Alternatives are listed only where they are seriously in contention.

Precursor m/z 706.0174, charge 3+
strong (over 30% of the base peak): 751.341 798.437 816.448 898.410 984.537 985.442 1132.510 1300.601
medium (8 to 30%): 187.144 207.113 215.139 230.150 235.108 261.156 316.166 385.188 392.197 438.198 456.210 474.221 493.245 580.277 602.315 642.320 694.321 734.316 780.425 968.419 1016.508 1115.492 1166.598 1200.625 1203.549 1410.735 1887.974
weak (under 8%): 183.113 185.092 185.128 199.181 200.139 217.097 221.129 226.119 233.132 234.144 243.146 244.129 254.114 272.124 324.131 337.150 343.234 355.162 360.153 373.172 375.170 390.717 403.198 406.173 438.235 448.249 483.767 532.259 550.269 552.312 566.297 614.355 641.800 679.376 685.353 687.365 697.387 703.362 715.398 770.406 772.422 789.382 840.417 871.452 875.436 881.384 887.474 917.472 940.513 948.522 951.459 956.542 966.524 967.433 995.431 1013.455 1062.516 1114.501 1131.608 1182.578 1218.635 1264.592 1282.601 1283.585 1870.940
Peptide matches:
#1 ITKPSSTTPAFSFGNSTMNK: firm
Modifications: none
Monoisotopic mass: 2115.0307 Da
Precursor mass error: -0.1 ppm
Intensity explained: 75%
Cleavages seen: 15 of 19
Termini: one end was not made by the enzyme
Stretches of unproven order: I1-T2, P4-S6, N19-K20
Peak assignments: {"y2+": 261.156, "y3+": 392.197, "y4+": 493.245, "y5+": 580.277, "y6+": 694.321, "y7+": 751.341, "y8+": 898.410, "y9+": 985.442, "y10+": 1132.510, "y11+": 1203.549, "y12+": 1300.601, "y18++": 951.459, "b2+": 215.139, "b3+": 343.234, "b6+": 614.355, "b7+": 715.398, "b8+": 816.448, "b10+": 984.537, "b11+": 1131.608, "b12+": 1218.635, "y2-H2O+": 243.146, "y2-NH3+": 244.129, "y3-NH3+": 375.170, "y7-NH3+": 734.316, "y8-NH3+": 881.384, "y9-H2O+": 967.433, "y9-NH3+": 968.419, "y10-H2O+": 1114.501, "y10-NH3+": 1115.492, "y12-H2O+": 1282.601, "y12-NH3+": 1283.585, "y12-H2O++": 641.800, "b7-H2O+": 697.387, "b8-H2O+": 798.437, "b9-H2O++": 448.249, "b10-H2O+": 966.524, "b10-H2O++": 483.767, "b12-H2O+": 1200.625, "a2+": 187.144, "a10+": 956.542, "int. PS": 185.092, "int. FS-CO": 207.113, "int. FS-H2O": 217.097, "int. TK": 230.150, "int. FS": 235.108, "int. PSS-H2O": 254.114, "int. PSS": 272.124, "int. PAF": 316.166, "int. GNST": 360.153, "int. PSST": 373.172, "int. PAFS": 403.198, "int. SFGN": 406.173, "int. PSSTT": 474.221, "int. PAFSF": 550.269}

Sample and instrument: Sample species: Saccharomyces cerevisiae. The study asks whether structural motifs in yeast nucleoporins drive co-translational assembly of nuclear pore subcomplexes. Quantitative mass spectrometry of StrepII-tagged Nsp1 pull-downs compared complex composition between Nup57 wild-type and Nup57 mutant strains (alpha-beta domain deletion and CCS1 chimeras with Nup82). Sample conditions: material: affinity pull-down eluate. Protease for the digest: trypsin. Mass spectrometer: Orbitrap Fusion Lumos. Multiply charged fragments may be listed at their singly charged m/z, since the data were charge-deconvoluted.